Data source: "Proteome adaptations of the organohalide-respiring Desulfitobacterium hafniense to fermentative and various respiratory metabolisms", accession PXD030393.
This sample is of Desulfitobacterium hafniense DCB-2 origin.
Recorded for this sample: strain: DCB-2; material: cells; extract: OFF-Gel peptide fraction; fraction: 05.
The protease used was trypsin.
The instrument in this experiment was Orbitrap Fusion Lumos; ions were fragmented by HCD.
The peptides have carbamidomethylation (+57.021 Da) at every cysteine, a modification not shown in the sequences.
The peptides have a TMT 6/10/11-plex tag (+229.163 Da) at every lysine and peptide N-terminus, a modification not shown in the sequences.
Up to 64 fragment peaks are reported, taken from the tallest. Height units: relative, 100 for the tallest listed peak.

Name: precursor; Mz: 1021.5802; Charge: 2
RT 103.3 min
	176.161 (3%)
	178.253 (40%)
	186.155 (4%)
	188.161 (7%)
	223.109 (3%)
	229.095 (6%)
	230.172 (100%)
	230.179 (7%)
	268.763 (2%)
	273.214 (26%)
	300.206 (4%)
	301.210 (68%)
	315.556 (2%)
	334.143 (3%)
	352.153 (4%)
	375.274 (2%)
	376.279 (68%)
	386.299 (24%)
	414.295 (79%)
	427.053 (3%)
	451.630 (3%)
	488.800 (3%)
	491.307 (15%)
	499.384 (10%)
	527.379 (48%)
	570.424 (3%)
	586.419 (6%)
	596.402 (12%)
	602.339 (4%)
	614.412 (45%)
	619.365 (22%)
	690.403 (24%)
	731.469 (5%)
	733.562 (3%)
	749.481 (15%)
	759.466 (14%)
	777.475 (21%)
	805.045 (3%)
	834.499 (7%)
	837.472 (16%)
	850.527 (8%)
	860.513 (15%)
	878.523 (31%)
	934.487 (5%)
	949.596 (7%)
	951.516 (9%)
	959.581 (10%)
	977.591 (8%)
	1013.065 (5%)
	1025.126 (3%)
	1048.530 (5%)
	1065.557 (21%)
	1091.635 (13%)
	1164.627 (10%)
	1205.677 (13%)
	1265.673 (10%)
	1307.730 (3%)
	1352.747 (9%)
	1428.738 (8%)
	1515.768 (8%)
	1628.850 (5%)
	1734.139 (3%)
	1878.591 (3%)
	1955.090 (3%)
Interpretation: ALLSYTVNNFAQDK
Posterior probability: 99%
Precursor error: +10.2 ppm
From protein: Peptidoglycan-binding LysM (Dhaf_2273, B8FSU3)
Residues: 221-234
Observed mass: 2041.146 Da
Order taken from the database: none
Ions assigned:
376.279,y1
491.307,y2
619.365,y3
690.403,y4
837.472,y5
951.516,y6
1065.557,y7
1164.627,y8
1265.673,y9
1428.738,y10
1515.768,y11
1628.850,y12
301.210,b1
414.295,b2
527.379,b3
614.412,b4
777.475,b5
878.523,b6
977.591,b7
1091.635,b8
1205.677,b9
1352.747,b10
602.339,y3-NH3
934.487,y6-NH3
1048.530,y7-NH3
596.402,b4-H2O
759.466,b5-H2O
860.513,b6-H2O
959.581,b7-H2O
273.214,a1
386.299,a2
499.384,a3
586.419,a4
749.481,a5
850.527,a6
949.596,a7
1013.065,parent-NH3 2+
229.095,int NN
334.143,int SYT-H2O
352.153,int SYT
230.172,cleaved tag